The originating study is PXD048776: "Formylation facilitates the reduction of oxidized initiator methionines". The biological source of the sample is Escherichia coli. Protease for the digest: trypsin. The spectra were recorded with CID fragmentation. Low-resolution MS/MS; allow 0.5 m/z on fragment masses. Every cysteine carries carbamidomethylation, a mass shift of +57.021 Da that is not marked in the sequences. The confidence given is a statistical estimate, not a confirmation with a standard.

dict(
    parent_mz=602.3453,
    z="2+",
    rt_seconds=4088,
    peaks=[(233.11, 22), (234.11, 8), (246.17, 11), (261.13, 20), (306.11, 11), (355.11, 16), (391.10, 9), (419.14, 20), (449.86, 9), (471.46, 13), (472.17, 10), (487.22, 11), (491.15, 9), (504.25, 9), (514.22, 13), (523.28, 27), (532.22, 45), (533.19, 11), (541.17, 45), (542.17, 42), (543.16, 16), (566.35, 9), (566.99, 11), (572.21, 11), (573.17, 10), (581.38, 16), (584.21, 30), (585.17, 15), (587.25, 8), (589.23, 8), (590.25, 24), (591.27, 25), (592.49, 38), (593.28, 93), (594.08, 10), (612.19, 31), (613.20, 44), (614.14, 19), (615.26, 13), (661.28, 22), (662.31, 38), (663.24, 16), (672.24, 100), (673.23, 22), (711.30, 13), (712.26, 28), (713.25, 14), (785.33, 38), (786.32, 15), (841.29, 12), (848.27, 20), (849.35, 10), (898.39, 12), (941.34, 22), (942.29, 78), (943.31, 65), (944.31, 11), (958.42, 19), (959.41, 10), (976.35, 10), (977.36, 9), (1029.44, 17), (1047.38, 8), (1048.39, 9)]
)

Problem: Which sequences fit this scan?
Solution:
- SAFILGQQIAR, 99%

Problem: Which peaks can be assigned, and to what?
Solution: 246.17 [y2] | 487.22 [y4] | 672.24 [y6] | 785.33 [y7] | 898.39 [y8] | 449.86 [y8++] | 523.28 [y9++] | 306.11 [b3] | 419.14 [b4] | 532.22 [b5] | 589.23 [b6] | 958.42 [b9] | 1029.44 [b10] | 514.22 [b5-H2O] | 941.34 [b9-NH3] | 391.10 [a4] | 593.28 [p-H2O++] | 533.19 [b5 M+1] | 673.23 [y6 M+1] | 786.32 [y7 M+1] | 959.41 [b9 M+1]

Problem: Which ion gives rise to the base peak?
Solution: At m/z 672.24: y6, corresponding to the last 6 residues (GQQIAR), charge 1+.

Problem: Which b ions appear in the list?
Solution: b3, b4, b5, b6, b9 and b10.